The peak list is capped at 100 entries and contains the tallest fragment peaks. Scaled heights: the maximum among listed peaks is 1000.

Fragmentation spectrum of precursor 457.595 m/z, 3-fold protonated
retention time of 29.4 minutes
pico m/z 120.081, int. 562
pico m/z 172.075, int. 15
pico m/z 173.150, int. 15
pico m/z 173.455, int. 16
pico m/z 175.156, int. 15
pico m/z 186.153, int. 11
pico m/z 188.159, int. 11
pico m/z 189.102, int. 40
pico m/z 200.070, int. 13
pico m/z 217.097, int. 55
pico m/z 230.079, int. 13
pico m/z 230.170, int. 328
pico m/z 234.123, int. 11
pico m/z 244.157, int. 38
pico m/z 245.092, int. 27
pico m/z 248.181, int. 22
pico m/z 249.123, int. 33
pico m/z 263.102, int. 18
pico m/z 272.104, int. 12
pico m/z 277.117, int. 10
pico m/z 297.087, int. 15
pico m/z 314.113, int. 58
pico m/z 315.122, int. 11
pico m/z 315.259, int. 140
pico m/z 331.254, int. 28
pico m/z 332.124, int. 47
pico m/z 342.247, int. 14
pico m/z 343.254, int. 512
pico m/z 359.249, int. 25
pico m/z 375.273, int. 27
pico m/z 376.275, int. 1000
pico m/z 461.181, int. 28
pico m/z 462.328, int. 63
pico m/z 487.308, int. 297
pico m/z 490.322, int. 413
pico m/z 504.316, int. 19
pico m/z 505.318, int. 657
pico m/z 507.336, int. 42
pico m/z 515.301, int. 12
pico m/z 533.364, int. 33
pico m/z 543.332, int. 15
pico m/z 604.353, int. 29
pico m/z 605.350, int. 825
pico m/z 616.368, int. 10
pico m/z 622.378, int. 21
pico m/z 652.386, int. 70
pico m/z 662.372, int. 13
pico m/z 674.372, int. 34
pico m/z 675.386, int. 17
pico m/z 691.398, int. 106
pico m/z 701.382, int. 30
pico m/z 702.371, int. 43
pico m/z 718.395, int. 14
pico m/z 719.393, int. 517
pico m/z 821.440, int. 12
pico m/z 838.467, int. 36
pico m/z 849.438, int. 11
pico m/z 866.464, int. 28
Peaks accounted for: y1 at 376.28; y2 at 505.32; y3 at 652.39; b1 at 343.25; b2 at 490.32; b3 at 605.35; b4 at 719.39; b5 at 866.46; y1-NH3 at 359.25; y2-H2O at 487.31; y2-H2O++ at 244.16; b4-H2O at 701.38; b4-NH3 at 702.37; b5-NH3 at 849.44; a1 at 315.26; a2 at 462.33; a4 at 691.40; a5 at 838.47; internal DN at 230.08; internal FE-CO at 249.12; internal FD at 263.10; internal FE at 277.12; imm. F at 120.08; intact tag at 230.17
Top candidate: (tmt)-LFDNFEK(tmt)
Estimated confidence: very high, 99%
Mods: a TMT 6/10/11-plex tag on the N-terminus and a TMT 6/10/11-plex tag on K7; Elemental formula: C59[13C]8H101N11[15N]2O17; Intensity explained: 88%; Backbone bonds with an ion: 6 of 6; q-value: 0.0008; Order taken from the database: none

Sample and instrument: Organism: Arabidopsis thaliana. Sample conditions: material: seedling. Protease: trypsin. Run on Q Exactive, fragmented with HCD.